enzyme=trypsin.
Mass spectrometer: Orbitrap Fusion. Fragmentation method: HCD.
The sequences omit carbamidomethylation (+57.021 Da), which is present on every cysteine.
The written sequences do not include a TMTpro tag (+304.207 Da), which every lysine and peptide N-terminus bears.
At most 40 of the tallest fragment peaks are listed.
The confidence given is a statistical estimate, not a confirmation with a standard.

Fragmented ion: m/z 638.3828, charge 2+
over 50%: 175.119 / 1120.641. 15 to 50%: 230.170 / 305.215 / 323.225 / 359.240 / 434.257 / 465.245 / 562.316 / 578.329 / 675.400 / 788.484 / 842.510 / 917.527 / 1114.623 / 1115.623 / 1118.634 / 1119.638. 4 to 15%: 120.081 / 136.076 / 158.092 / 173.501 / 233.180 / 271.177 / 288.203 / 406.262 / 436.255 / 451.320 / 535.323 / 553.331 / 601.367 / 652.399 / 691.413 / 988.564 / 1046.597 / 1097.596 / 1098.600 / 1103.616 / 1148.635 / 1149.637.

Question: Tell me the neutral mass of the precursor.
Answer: 1274.751 Da, found by subtracting 1.00728 from the m/z and multiplying the difference by 2.

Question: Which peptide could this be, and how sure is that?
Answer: EQLLEALR
P(correct): 0.99
Lower-ranked matches: none found

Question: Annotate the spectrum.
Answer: y1 at 175.119 | y3 at 359.240 | b3 at 675.400 | b2 at 562.316 | b1 at 434.257 | b5 at 917.527 | y7 at 842.510 | cleaved tag at 305.215 | b4 at 788.484 | y1-NH3 at 158.092 | b6 at 988.564 | y2-NH3 at 271.177 | y2 at 288.203 | a1 at 406.262 | y5 at 601.367

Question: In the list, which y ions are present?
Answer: y1, y2, y3, y5 and y7.